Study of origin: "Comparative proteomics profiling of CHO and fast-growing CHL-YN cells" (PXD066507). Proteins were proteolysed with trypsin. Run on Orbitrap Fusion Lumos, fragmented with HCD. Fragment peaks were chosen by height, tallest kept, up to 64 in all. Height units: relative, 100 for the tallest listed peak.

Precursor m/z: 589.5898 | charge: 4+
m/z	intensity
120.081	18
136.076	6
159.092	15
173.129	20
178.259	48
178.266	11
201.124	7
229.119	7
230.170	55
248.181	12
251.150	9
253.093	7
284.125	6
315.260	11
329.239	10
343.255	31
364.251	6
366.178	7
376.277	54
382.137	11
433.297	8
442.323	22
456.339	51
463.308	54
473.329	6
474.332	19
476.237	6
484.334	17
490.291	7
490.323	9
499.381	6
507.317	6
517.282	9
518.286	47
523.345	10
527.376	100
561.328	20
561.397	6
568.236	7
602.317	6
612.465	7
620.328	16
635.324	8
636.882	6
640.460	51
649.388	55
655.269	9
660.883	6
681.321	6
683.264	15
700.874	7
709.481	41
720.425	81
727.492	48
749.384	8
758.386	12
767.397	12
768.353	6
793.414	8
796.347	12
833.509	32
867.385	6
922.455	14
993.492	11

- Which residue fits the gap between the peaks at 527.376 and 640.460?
  The peaks are 113.084 apart, matching leucine or isoleucine (L/I) with residue mass 113.084.

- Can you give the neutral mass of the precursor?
  Using (m/z − 1.00728) × 4, the mass is 2354.330 Da.

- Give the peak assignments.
  m/z 376.277: y1
m/z 463.308: y2
m/z 649.388: y3
m/z 720.425: y4
m/z 833.509: y5
m/z 700.874: y10^2+
m/z 758.386: y11^2+
m/z 343.255: b1
m/z 456.339: b2
m/z 527.376: b3
m/z 640.460: b4
m/z 727.492: b5
m/z 749.384: y11-H2O^2+
m/z 709.481: b5-H2O
m/z 315.260: a1
m/z 499.381: a3
m/z 612.465: a4
m/z 173.129: internal-LS-CO
m/z 201.124: internal-LS
m/z 229.119: internal-ID
m/z 251.150: internal-HL
m/z 253.093: internal-DH
m/z 366.178: internal-DHL
m/z 382.137: internal-EDH
m/z 159.092: imm W
m/z 230.170: tag ion

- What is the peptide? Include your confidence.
  1. (+229.16)-LIALSIDSVEDHLAWSK(+229.16), probability 0.99